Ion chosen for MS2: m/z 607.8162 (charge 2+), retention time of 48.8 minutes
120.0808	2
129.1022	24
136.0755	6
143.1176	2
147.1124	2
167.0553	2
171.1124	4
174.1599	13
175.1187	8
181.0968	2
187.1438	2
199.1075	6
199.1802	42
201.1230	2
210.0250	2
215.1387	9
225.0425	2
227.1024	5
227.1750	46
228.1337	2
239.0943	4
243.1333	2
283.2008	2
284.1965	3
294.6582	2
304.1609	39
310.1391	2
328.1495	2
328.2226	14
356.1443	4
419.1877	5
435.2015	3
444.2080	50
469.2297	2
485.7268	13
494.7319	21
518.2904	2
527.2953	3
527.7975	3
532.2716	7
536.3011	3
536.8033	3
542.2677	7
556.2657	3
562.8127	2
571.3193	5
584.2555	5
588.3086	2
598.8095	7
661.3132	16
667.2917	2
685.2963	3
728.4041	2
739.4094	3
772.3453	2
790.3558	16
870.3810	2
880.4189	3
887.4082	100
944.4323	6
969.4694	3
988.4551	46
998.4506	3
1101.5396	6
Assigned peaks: 171.11 = int. TP-CO | 175.12 = y1 | 181.10 = int. TP-H2O | 187.14 = int. LT-CO | 199.11 = int. TP | 199.18 = a2 | 215.14 = int. LT | 227.10 = int. PE | 227.18 = b2 | 243.13 = int. EI | 304.16 = y2 | 310.14 = int. TPE-H2O | 328.15 = int. TPE | 328.22 = b3 | 356.14 = int. PEE | 419.19 = y3 | 435.20 = y7-H2O++ | 444.21 = y7++ | 469.23 = int. PEEI | 485.73 = y8-H2O++ | 494.73 = y8++ | 532.27 = y4 | 536.30 = b5-H2O | 542.27 = y9-H2O++ | 584.26 = int. PEEID | 598.81 = prec-H2O++ | 661.31 = y5 | 772.35 = y6-H2O | 790.36 = y6 | 870.38 = y7-NH3 | 887.41 = y7 | 988.46 = y8 | 1101.54 = y9
Rank 1: ILTPEEIDER (prob. 99%)
Calculated monoisotopic mass: 1213.6190 Da
Error: -1.0 ppm
Protein: Proteasome subunit alpha type (SCL1, A0A1D8PJ20)
Location: 230-239
Protein's organism: Candida albicans

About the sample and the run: Taxon: Candida albicans. The sample: strain: SC5314; material: biofilm-derived extracellular vesicles; medium: RPMI 1640 with HEPES; time: 48 h biofilm growth. Proteolytic enzyme: trypsin. Which instrument? Q Exactive HF.